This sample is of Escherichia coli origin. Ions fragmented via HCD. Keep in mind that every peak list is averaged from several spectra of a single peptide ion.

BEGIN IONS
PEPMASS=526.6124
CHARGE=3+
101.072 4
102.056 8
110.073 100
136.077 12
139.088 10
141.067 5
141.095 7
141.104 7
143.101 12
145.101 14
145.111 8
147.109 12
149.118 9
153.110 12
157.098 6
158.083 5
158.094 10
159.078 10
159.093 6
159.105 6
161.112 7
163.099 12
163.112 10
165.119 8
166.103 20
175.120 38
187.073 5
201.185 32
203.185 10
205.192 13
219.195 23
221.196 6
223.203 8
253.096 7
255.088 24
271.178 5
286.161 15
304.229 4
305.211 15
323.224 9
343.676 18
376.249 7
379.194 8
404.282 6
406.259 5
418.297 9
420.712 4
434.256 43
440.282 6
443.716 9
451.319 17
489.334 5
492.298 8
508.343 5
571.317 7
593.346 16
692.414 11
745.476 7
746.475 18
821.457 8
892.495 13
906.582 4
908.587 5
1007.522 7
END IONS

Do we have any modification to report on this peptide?
Yes, as follows: an iTRAQ 8-plex tag on the N-terminus and deamidation on N3.

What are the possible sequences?
[iTRAQ8plex]-EHN[Deamidated]AEVTGFIR (confident)

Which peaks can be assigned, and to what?
ion	m/z
y1	175.120
y4	492.298
y5	593.346
y6	692.414
y7	821.457
y8	892.495
y9	1007.522
b1	434.256
b2	571.317
b2²⁺	286.161
b3²⁺	343.676
b4²⁺	379.194
b5²⁺	443.716
y1-NH3	158.094
y2-NH3	271.178
a1	406.259
internal-TG-H2O	141.067
internal-TG	159.078
internal-N[Deamidated]A	187.073
internal-HN[Deamidated]	253.096
imm. E	102.056
imm. H	110.073
tag ion	305.211

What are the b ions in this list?
b1, b2, b3, b4 and b5.

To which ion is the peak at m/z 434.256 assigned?
m/z 434.256 = b1; the first residue (E), charge 1+.

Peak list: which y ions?
y1, y4, y5, y6, y7, y8 and y9.

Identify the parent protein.
Elongation factor Ts (tsf, P0A6P1), residues 248 to 258.